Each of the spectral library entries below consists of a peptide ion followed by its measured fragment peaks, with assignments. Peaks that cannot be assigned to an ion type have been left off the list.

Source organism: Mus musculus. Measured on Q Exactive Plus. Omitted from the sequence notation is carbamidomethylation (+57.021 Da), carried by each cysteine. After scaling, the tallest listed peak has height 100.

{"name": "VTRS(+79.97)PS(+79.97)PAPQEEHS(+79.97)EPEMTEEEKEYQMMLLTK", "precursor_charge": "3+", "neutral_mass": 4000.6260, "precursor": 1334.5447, "msms": {"357.2233": [14, "b3"], "361.2435": [20, "y3"], "426.2452": [35, "b4-98"], "474.3281": [15, "y4"], "524.2221": [27, "b4"], "605.3683": [8, "y5"], "690.2950": [51, "b6-98"], "736.4071": [11, "y6"], "858.3824": [21, "b8-98"], "956.3604": [25, "b8"], "1027.5320": [12, "y8"], "1065.4948": [23, "y17^2+"], "1156.5768": [10, "y9"], "1181.4707": [8, "b10"], "1284.6687": [13, "y10"], "1301.8904": [25, "p-98^3+"], "1302.2233": [100, "p-98^3+ 13C"], "1310.5187": [8, "b11"], "1413.6965": [9, "y11"], "1474.6621": [15, "y24-98^2+"], "1558.7000": [14, "y26-98^2+"], "1690.7266": [9, "y28-98^2+"], "2129.9998": [12, "y17"]}}
Match confidence: very high

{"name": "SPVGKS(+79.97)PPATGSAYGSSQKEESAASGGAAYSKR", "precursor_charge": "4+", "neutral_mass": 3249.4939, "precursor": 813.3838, "msms": {"284.1595": [17, "b3"], "376.7048": [16, "y7^2+"], "405.2149": [23, "y8^2+"], "448.7314": [41, "y9^2+"], "469.2773": [22, "b5"], "484.2496": [20, "y10^2+"], "538.2973": [31, "b6-98"], "553.3069": [26, "y4"], "560.2938": [17, "b13-98^2+"], "564.7573": [19, "b12-18^2+"], "600.2734": [23, "b13-18^2+"], "624.3479": [33, "y5"], "678.6540": [20, "y20^3+"], "695.3832": [18, "y6"], "752.4030": [37, "y7"], "788.8870": [18, "p-98^4+"], "789.1339": [18, "p-98^4+ 13C"], "808.8809": [24, "p-18^4+"], "809.1296": [34, "p-17^4+"], "809.4205": [81, "y8"], "872.4130": [58, "y27^3+"], "896.4550": [100, "y9"], "901.4153": [15, "b9"], "907.4316": [23, "y18^2+"], "935.9455": [97, "y19^2+"], "967.4946": [38, "y10"], "1017.4775": [74, "y20^2+"], "1052.9955": [30, "y21^2+"], "1096.5170": [18, "y22^2+"], "1125.0199": [23, "y23^2+"], "1125.5360": [38, "y23^2+ 13C"], "1142.5078": [17, "b23^2+"], "1175.5529": [16, "y24^2+"]}}
Match confidence: high
Also possible: S(+79.97)PVGKSPPATGSAYGSSQKEESAASGGAAYSKR [very low]